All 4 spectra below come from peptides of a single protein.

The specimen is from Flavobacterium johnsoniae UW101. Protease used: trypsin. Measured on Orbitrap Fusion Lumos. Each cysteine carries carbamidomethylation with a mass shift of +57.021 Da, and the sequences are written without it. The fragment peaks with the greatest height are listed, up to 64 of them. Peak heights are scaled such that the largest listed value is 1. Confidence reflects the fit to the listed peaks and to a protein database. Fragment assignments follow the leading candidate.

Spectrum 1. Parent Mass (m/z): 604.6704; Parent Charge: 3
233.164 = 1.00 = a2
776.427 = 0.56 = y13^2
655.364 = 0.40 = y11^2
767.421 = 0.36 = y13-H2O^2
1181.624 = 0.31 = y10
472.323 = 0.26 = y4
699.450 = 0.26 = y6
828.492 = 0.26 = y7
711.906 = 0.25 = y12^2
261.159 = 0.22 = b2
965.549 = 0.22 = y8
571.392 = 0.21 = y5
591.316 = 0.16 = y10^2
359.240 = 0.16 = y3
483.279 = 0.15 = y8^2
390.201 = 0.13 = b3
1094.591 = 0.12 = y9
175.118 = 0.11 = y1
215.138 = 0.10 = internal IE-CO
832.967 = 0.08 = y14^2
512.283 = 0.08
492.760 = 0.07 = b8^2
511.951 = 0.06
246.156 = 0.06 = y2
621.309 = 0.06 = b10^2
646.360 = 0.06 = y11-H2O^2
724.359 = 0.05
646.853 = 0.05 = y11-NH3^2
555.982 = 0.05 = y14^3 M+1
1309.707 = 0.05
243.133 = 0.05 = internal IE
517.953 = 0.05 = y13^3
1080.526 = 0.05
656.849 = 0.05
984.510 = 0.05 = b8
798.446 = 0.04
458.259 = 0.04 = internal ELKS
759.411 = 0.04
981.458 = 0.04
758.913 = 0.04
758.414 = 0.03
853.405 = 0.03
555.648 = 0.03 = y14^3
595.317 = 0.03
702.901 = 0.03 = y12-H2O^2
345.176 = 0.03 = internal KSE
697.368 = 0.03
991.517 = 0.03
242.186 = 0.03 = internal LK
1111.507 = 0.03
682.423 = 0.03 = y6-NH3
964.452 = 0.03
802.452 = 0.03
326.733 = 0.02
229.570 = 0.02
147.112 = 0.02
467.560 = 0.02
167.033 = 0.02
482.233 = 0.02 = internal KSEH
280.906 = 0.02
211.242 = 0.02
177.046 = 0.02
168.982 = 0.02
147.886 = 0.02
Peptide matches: {"FIELKSEHEQVILAR": 0.99}

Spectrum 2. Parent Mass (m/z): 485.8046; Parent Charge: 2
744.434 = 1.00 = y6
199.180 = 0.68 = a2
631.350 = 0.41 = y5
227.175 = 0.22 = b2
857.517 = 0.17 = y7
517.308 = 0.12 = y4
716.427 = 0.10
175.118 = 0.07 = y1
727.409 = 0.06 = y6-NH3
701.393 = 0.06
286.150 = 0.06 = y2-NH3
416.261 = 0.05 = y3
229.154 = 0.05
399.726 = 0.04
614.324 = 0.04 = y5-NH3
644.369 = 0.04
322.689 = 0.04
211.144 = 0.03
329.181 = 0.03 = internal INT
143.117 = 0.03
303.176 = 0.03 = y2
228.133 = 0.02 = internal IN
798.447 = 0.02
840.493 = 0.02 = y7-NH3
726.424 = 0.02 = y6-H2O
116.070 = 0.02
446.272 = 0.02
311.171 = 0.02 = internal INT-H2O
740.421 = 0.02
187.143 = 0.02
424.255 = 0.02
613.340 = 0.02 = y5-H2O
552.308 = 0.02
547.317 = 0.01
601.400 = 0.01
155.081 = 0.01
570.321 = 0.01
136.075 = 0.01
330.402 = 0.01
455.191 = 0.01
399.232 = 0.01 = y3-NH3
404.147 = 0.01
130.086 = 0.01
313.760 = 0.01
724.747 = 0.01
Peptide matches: {"IIINTIQR": 0.99}
Probable second peptide in the scan: GIPGPTGTIR (2+), giving 446.272: y4; 547.317: y5; 644.369: y6; 701.393: y7; 798.447: y8

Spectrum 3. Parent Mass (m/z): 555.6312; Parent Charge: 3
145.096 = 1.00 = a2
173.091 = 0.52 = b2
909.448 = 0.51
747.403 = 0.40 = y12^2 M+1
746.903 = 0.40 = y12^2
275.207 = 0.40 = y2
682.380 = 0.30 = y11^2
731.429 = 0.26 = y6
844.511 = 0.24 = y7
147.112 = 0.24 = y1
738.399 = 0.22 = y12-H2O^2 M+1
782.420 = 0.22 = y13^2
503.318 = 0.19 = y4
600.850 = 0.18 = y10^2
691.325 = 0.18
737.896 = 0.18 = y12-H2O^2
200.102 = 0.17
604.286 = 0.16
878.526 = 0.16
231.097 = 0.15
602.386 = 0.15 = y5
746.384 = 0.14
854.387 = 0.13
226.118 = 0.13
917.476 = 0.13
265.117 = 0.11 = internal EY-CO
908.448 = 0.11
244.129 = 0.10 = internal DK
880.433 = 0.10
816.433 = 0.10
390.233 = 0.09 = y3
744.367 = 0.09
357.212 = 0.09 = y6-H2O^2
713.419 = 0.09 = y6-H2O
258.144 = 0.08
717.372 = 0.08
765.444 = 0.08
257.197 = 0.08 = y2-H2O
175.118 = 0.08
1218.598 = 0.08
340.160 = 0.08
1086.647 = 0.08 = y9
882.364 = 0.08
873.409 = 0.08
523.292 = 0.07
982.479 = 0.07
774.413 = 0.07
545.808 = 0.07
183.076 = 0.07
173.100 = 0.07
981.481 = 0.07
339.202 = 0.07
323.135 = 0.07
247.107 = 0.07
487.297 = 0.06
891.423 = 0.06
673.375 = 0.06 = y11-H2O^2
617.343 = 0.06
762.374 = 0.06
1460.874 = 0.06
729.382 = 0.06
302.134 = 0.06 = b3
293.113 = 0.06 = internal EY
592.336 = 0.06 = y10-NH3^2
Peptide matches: {"TAEYNNKIEVLDKK": 0.99}

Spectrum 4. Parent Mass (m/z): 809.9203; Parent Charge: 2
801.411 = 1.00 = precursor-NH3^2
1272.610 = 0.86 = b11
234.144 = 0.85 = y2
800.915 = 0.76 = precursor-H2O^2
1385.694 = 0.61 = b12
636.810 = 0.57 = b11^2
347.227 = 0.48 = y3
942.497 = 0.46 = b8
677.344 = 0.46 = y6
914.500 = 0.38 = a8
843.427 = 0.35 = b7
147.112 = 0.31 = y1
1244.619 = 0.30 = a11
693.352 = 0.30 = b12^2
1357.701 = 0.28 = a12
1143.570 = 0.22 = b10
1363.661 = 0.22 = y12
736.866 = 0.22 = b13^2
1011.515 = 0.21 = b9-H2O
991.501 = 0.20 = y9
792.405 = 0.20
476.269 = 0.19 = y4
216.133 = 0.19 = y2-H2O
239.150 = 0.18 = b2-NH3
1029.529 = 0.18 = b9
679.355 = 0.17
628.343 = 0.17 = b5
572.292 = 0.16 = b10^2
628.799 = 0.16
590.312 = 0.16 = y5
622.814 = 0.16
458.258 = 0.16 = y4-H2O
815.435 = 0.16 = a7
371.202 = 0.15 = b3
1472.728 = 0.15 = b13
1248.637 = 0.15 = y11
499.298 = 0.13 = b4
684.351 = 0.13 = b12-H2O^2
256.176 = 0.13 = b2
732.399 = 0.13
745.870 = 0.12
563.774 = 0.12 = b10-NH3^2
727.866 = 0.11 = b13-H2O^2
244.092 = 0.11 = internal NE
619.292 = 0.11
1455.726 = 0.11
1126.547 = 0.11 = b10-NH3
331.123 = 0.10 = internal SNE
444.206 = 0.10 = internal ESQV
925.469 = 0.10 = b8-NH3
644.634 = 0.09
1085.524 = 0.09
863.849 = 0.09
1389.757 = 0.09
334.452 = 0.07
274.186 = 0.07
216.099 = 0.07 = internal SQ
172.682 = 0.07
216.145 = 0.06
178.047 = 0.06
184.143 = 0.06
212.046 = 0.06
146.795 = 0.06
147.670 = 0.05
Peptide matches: {"VRDKESQVSNELSK": 0.99}

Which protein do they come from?
Ribonuclease Y (rny, A5FNQ7).

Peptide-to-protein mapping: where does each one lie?
FIELKSEHEQVILAR (65-79), VRDKESQVSNELSK (90-103), TAEYNNKIEVLDKK (115-128), IIINTIQR (192-199).

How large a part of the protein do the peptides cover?
Together they cover 51 out of 519 residues (10%).